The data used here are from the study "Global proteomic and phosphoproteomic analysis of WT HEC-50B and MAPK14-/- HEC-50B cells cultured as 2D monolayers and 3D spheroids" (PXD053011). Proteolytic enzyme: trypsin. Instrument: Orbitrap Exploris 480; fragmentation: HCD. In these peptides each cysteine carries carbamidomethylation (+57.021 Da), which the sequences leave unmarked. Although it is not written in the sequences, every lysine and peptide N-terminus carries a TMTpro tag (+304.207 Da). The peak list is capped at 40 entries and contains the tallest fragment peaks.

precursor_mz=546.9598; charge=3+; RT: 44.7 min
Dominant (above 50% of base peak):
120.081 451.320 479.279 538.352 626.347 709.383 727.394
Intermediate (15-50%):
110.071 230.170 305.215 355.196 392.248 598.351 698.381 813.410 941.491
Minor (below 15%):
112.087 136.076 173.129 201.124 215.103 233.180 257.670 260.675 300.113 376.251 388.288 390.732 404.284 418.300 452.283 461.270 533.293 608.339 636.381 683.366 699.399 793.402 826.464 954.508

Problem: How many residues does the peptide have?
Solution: 9 amino acid residues.

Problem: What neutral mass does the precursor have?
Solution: 1637.858 Da. Working: subtract the proton mass 1.00728 from the m/z, then multiply by 3.

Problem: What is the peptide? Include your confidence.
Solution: SSFTVDCSK
Confidence: 99%

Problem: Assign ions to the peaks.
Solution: F immonium (120.081), int TV-CO (173.129), int TV (201.124), int VD (215.103), y2-H2O++ (260.675), intact tag (305.215), b1 (392.248), y1 (451.320), b2-H2O (461.270), b2 (479.279), y2 (538.352), a3 (598.351), b3-H2O (608.339), b3 (626.347), y3 (698.381), a4 (699.399), b4-H2O (709.383), b4 (727.394), y4 (813.410), b5 (826.464), b6 (941.491)

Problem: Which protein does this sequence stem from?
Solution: Filamin-A (FLNA, P21333), residues 2576 to 2584.

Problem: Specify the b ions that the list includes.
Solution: b1, b2, b3, b4, b5 and b6.

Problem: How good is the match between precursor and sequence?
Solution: The theoretical m/z is 546.9599, which gives an error of -0.3 ppm.

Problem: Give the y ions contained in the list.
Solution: y1, y2, y3 and y4.